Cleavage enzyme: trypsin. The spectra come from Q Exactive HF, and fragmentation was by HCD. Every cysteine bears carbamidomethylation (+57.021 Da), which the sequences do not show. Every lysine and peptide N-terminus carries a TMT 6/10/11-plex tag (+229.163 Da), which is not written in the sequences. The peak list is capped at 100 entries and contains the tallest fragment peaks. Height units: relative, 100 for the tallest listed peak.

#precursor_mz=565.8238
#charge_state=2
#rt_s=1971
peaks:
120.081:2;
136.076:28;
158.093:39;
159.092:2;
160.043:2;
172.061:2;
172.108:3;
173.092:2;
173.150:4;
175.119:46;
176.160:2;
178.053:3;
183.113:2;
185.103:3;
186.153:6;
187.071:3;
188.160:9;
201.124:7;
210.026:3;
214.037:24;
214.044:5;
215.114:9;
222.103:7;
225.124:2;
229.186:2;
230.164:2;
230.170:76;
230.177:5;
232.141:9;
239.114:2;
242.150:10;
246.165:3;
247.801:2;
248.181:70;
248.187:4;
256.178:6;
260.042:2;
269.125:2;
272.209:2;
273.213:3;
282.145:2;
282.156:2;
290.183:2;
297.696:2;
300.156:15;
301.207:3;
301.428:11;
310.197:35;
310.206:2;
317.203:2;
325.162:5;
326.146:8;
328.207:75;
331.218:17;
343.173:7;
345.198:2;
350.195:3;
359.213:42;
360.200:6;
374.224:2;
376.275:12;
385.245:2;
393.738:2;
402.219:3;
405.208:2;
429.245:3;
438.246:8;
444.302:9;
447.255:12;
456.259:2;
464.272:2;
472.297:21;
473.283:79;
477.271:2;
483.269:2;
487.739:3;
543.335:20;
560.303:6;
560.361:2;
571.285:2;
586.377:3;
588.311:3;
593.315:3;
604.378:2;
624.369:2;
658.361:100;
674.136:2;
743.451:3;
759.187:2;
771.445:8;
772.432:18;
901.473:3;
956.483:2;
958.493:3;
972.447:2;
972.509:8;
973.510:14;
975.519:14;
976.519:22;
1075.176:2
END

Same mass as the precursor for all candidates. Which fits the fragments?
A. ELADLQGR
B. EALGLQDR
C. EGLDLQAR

The peptide is ELADLQGR (A).

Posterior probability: 99%
Peaks accounted for: [(158.093, "y1-NH3"), (175.119, "y1"), (187.071, "internal AD"), (215.114, "y2-NH3"), (230.170, "intact tag"), (232.141, "y2"), (242.150, "internal LQ"), (300.156, "internal LAD"), (331.218, "a1"), (343.173, "y3-NH3"), (359.213, "b1"), (360.200, "y3"), (444.302, "a2"), (456.259, "y4-NH3"), (472.297, "b2"), (473.283, "y4"), (543.335, "b3"), (571.285, "y5-NH3"), (588.311, "y5"), (658.361, "b4"), (743.451, "a5"), (771.445, "b5"), (772.432, "y7")]